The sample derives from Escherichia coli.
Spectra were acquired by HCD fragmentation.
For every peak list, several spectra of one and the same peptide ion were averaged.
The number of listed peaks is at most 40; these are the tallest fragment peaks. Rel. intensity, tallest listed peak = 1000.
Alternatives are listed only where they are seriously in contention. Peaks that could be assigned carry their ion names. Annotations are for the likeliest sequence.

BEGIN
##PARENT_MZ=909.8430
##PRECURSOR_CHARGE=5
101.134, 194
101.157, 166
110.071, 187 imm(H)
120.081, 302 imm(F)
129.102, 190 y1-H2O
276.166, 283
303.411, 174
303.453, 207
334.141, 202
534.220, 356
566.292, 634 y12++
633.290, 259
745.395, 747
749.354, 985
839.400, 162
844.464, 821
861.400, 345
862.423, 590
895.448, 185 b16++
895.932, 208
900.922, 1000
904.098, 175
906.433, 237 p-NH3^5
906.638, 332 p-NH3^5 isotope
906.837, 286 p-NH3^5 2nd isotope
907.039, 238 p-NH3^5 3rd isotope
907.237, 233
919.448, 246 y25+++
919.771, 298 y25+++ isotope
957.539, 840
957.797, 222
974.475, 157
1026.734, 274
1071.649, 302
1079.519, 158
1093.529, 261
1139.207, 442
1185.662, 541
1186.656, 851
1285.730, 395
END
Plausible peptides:
* LENRSTLFADSFASHLLTYGGEYYRQEQHPGGATTGFPQAK, about even